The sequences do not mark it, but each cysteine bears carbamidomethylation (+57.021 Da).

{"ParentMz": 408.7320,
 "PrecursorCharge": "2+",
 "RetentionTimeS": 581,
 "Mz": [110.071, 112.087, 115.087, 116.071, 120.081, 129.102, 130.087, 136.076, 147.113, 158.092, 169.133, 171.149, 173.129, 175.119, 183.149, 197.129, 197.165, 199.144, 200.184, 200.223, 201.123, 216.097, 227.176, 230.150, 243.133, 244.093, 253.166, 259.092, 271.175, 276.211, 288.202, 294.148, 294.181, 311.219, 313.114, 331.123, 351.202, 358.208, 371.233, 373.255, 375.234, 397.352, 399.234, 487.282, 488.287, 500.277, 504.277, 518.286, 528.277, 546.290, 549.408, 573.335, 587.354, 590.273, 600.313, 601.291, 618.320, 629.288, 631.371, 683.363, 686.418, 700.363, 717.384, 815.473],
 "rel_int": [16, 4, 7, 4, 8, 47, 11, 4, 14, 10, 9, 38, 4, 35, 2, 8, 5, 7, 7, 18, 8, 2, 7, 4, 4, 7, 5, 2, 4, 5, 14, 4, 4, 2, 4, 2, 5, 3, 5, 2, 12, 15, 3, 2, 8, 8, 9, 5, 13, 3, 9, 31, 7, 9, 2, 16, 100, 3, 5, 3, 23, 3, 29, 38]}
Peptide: VVNESLR
Match confidence: confident
Theoretical neutral mass: 815.4501 Da; Share of listed intensity explained: 41%; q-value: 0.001; Source protein: Uncharacterized protein LOC413056 (LOC413056, A0A7M7MY60); Organism: Apis mellifera; Precursor neutral mass: 815.449 Da
Peak identities:
| m/z | ion |
|---|---|
| 175.119 | y1 |
| 288.202 | y2 |
| 375.234 | y3 |
| 504.277 | y4 |
| 618.320 | y5 |
| 717.384 | y6 |
| 199.144 | b2 |
| 158.092 | y1-NH3 |
| 271.175 | y2-NH3 |
| 358.208 | y3-NH3 |
| 600.313 | y5-H2O |
| 601.291 | y5-NH3 |
| 700.363 | y6-NH3 |
| 171.149 | a2 |
| 313.114 | internal-NES-H2O |
| 331.123 | internal-NES |
| 112.087 | imm R-NH3 |

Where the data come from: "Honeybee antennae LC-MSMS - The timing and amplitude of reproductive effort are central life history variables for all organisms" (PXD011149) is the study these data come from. The biological material was derived from Apis mellifera. The peptides come from proteins digested with trypsin. MS/MS acquired on Q Exactive.